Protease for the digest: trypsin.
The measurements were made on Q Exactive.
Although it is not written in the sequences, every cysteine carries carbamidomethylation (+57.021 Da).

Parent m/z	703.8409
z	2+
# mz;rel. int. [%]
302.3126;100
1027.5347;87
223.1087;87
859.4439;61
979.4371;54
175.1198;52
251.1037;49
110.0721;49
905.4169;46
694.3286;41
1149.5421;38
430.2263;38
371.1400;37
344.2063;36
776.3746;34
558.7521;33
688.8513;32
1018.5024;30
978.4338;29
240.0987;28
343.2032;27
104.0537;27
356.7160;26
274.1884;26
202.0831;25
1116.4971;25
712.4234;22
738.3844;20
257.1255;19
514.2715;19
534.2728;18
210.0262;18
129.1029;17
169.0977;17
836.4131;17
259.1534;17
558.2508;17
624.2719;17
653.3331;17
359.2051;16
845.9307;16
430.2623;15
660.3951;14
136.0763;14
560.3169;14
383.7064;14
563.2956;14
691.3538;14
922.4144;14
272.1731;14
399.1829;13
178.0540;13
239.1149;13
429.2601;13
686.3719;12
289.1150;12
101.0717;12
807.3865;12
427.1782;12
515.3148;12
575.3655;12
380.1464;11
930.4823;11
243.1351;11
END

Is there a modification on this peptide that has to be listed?
No, there is none to report.

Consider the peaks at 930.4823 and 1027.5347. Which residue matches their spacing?
The gap amounts to 97.0524; the matching residue is proline (P) at residue mass 97.0528.

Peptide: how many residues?
Number of residues: 13.

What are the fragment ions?
m/z 101.0717: Imm-Q
m/z 136.0763: Imm-Y
m/z 175.1198: y1
m/z 223.1087: a2
m/z 251.1037: b2
m/z 257.1255: int. AQG
m/z 359.2051: y3
m/z 380.1464: b3
m/z 430.2263: y8++
m/z 514.2715: y10++
m/z 563.2956: y5
m/z 691.3538: y6
m/z 859.4439: y8
m/z 930.4823: y9
m/z 1027.5347: y10

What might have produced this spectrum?
SYEPAPAQGFPSR (confidence 99%)

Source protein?
Zona occludens protein 1 (TJP1, A0AAA9S4Y0), residues 1283 to 1295.

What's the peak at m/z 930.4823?
The ion y9 accounts for m/z 930.4823: the last 9 residues (APAQGFPSR), charge 1+.

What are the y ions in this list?
y1, y3, y5, y6, y8, y9 and y10.